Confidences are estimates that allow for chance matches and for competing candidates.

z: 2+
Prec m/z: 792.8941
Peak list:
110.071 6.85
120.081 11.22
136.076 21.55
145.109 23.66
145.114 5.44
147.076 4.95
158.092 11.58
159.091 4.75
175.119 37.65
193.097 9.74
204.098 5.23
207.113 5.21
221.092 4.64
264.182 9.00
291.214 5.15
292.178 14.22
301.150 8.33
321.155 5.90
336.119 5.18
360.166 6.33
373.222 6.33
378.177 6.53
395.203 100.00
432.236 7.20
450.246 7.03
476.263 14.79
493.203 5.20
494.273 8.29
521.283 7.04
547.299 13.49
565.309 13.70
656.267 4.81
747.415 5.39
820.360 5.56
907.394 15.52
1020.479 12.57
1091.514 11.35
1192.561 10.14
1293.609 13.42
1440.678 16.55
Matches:
* (itraq4)-FTTALSFYDGYR | 0.99
Modifications: an iTRAQ 4-plex tag on the N-terminus
Formula: C72[13C]3H105N16[15N]O21
Protein match: 6-phosphogluconate dehydrogenase, decarboxylating (Pgd, Q9DCD0)
Taxon: Mus musculus
Specificity: one end was not made by the enzyme
Residues whose order the peaks leave open: F7-D9, G10-Y11
Peak identities:
120.08: F immonium
136.08: Y immonium
145.11: intact tag
158.09: y1-NH3+
175.12: y1+
193.10: internal GY-CO
221.09: internal GY
264.18: a1+
292.18: b1+
321.16: y2-NH3+
336.12: internal YDG
378.18: y3-NH3+
395.20: y3+
476.26: b3-H2O+
493.20: y4-NH3+
494.27: b3+
547.30: b4-H2O+
565.31: b4+
656.27: y5-NH3+
747.42: b6-H2O+
820.36: y6+
907.39: y7+
1020.48: y8+
1091.51: y9+
1192.56: y10+
1293.61: y11+

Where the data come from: In terms of species, the sample is from Mus musculus. Conditions of this sample: material: sperm; itraq mix: Cmtm4 knockout and wild type. Digestion enzyme: trypsin. The data come from Q Exactive.